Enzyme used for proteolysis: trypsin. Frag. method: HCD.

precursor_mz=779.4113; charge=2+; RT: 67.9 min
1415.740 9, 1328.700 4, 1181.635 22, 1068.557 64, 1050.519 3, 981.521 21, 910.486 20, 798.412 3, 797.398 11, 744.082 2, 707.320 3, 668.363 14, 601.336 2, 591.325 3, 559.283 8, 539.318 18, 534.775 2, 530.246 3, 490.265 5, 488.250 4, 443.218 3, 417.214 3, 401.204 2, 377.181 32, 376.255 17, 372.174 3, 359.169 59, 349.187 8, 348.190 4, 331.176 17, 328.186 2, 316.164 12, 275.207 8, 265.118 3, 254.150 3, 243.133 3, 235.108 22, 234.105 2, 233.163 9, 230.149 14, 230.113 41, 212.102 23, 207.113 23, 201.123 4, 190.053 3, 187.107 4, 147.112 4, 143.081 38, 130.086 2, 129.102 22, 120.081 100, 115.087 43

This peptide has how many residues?
Its length is 13 residues.

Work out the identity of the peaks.
y1 +K 147.11 | y2 +K 275.21 | y3 +T 376.26 | y4 +Y 539.32 | y5 +E 668.36 | y6 +E 797.40 | y7 +L 910.49 | y8 +A 981.52 | y9 +S 1068.56 | y9++ 534.78 | y10 +L 1181.64 | y10++ 591.33 | y11 +F 1328.70 | y12 +S 1415.74 | b1 +[+43.0058]-V 143.08 | b2 +S 230.11 | b3 +F 377.18 | b4 +L 490.27 | y1-H2O 129.10 | y1-NH3 130.09 | b2-H2O 212.10 | b3-H2O 359.17 | b5-H2O 559.28 | a1 115.09 | a3 349.19 | internal-LS 201.12 | internal-SF-CO 207.11 | internal-TK 230.15 | internal-SF 235.11 | internal-LE 243.13 | internal-YT 265.12 | internal-SFL 348.19 | internal-LEE 372.17 | internal-SALE 401.20 | imm. F 120.08

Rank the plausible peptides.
{"[+43.0058]-VSFLSALEEYTKK": "99%"}

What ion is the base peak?
The peak at m/z 120.081 belongs to imm. F, i.e. the immonium ion of phenylalanine.

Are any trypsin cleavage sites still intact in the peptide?
1 missed, following K12.

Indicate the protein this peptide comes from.
Apolipoprotein A-I (APOA1, P02647), residues 251 to 263.